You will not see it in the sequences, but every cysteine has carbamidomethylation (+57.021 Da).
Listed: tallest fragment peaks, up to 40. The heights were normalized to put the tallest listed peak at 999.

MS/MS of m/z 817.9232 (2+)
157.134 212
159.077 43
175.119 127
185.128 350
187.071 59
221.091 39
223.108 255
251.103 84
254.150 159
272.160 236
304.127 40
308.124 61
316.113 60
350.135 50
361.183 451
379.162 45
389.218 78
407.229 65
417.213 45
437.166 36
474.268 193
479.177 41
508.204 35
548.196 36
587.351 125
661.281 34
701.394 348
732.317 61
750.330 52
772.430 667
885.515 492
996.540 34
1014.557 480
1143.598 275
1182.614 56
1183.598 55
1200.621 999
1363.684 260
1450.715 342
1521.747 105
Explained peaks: y1 +R = 175.12, y3 +GE = 361.18, y4 +I = 474.27, y5 +L = 587.35, y6 +N = 701.39, y7 +A = 772.43, y8 +L = 885.52, y9 +E = 1014.56, y10 +E = 1143.60, y11 +G = 1200.62, y12 +Y = 1363.68, y13 +S = 1450.72, y14 +A = 1521.75, b2 +IA = 185.13, b3 +S = 272.16, b7 = 750.33, y9-18 = 996.54, y11-18 = 1182.61, y11-17 = 1183.60, b3-18 = 254.15, b4-18 = 417.21, b7-18 = 732.32, a2 = 157.13, internal AS = 159.08, internal GE = 187.07, internal YG = 221.09, internal SY-28 = 223.11, internal SY = 251.10, internal SYG = 308.12, internal GEE = 316.11, internal YGE = 350.14, internal ASYG = 379.16, internal SYGE = 437.17, internal YGEE = 479.18
Top candidate: IASYGEELANLIGER
Probability correct: 0.99
Also possible: none found
Chemical formula: C71H115N19O25; Error: +0.4 ppm; Matched intensity: 96%; Bond coverage: 13 of 14; Source protein: Peptidoglycan associated lipoprotein (pal, O67903); Protein positions: 176-190; Residues the ladder does not order: G13-E14

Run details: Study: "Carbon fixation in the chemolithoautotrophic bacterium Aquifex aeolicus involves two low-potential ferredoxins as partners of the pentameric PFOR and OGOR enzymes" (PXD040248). Organism(s): Aquifex aeolicus. Proteins were digested with trypsin. Fragmentation: HCD; instrument: Q Exactive.